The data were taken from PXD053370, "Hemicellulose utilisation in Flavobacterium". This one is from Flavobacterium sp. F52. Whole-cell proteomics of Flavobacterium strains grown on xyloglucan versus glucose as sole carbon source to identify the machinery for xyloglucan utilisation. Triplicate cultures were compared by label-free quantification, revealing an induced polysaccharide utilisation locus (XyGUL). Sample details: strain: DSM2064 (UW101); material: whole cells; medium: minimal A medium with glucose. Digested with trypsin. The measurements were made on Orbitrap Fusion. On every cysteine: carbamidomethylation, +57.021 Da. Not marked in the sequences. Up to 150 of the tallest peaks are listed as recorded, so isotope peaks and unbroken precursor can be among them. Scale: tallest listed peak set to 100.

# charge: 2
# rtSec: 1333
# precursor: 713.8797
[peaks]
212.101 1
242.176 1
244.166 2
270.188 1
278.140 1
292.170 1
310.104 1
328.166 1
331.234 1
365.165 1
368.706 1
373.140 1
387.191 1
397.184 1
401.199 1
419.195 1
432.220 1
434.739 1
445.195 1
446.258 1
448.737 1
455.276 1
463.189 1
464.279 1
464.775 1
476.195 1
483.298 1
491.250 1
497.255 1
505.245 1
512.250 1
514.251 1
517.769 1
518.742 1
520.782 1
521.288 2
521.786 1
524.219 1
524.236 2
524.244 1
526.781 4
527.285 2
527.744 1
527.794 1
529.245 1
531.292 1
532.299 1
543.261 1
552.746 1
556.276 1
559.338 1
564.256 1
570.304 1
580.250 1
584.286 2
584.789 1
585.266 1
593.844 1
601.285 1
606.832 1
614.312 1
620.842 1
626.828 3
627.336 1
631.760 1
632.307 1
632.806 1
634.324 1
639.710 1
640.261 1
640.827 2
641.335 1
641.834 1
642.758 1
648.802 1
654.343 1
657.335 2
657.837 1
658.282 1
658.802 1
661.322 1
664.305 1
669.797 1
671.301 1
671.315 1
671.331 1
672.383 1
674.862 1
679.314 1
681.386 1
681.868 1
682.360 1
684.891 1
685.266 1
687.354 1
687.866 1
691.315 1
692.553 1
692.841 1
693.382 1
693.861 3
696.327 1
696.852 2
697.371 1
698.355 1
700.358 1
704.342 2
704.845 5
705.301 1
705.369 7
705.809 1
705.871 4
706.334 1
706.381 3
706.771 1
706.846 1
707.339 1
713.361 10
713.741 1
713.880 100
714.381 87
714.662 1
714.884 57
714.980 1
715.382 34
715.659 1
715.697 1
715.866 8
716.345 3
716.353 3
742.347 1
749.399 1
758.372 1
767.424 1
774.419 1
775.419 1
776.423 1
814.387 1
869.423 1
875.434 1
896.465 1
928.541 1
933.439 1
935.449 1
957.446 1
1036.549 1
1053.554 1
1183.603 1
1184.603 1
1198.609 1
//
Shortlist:
1. RFNHVIEVGMPK (confidence 99%)
Elemental formula: C64H103N19O16S
Precursor error: -7.2 ppm
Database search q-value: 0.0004
Neutral mass: 1425.745 Da
Peak annotations: y2 +PK (244.166) | y4 +GM (432.220) | y5 +V (531.292) | b5 (654.343) | b6 +I (767.424) | b7 +E (896.465) | b7++ (448.737) | b9++ +VG (526.781) | b10 +M (1183.603) | b11++ +P (640.827) | y11-H2O++ (626.828) | b11-NH3++ (632.307) | precursor-NH3++ (705.369) | precursor++ (713.880) | b9++ iso1 (527.285) | y5 iso1 (532.299) | b11++ iso1 (641.335) | b11++ iso2 (641.834) | precursor-NH3++ iso1 (705.871) | precursor++ iso1 (714.381) | precursor++ iso2 (714.884) | precursor++ iso3 (715.382) | b10 iso1 (1184.603)